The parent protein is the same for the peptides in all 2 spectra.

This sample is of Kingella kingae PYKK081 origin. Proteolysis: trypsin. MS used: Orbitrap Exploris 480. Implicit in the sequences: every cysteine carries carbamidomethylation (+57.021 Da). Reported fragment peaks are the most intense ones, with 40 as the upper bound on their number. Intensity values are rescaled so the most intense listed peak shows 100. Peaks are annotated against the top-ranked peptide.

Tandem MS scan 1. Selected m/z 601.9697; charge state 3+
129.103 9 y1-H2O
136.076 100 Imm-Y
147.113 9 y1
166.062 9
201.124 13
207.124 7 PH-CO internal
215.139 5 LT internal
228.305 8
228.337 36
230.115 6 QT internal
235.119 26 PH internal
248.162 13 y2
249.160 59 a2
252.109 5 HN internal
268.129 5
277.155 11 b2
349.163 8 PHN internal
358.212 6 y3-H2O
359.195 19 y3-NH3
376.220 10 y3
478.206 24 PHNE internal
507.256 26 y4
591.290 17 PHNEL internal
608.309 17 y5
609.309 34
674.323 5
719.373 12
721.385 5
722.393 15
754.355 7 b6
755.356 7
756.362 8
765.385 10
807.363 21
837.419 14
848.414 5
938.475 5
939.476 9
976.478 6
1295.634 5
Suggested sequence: YLPHNELTDLTMQTK (confidence 0.99)

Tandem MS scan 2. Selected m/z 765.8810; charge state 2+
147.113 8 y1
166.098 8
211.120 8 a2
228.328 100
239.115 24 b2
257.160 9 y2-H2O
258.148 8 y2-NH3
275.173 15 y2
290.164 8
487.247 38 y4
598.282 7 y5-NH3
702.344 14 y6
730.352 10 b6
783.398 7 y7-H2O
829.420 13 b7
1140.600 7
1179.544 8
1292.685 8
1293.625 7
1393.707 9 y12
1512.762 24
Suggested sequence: HTLTYNVSQPDQK (confidence 0.99)

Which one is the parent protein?
Lipoprotein GNA1870 C terminal like (NCTC10529_00687, A0AAX2J235).

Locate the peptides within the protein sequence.
YLPHNELTDLTMQTK (132-146), HTLTYNVSQPDQK (147-159).

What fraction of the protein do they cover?
Residues covered: 28; residues in the protein: 336; coverage: 8%.